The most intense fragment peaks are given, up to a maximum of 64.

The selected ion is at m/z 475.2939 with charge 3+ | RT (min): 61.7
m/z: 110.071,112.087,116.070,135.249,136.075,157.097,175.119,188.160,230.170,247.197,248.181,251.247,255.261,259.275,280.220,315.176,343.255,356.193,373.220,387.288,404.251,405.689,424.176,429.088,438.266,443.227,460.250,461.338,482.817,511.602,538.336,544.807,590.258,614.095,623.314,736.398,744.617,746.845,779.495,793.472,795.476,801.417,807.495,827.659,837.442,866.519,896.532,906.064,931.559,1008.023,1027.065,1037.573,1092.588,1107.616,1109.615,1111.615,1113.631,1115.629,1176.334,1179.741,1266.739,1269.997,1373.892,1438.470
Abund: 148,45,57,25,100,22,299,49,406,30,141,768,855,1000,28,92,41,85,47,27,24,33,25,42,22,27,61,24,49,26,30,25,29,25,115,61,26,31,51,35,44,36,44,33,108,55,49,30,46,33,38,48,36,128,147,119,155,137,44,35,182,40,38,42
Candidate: [TMT6plex]-K[TMT6plex]TLYSPTR, 90%
Mods: a TMT 6/10/11-plex tag on the N-terminus and a TMT 6/10/11-plex tag on K1
Elemental formula: C59[13C]8H112N14[15N]2O17
Mass error: -0.1 ppm
Share of listed intensity explained: 21%
Bond coverage: 6 of 7
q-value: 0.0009
Measured neutral mass: 1422.860 Da
Order not shown by the fragments: P6-T7
Identified fragments: 112.087 [immonium R-NH3], 136.075 [immonium Y], 175.119 [y1], 230.170 [tag ion], 356.193 [y3-NH3], 373.220 [y3], 443.227 [y4-NH3], 460.250 [y4], 482.817 [b4^2+], 623.314 [y5], 736.398 [y6], 837.442 [y7]

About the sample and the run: Species of origin: Mytilus galloprovincialis. Sample conditions: run type: fraction series; material: gills; mixed conditions: control, solvent control (acetone) and TDCPP 10 µg/L at 7 and 28 days; extract: high pH reversed-phase peptide fraction; fraction: fraction 8. The enzyme used for digestion was trypsin. MS instrument: LTQ Orbitrap Elite.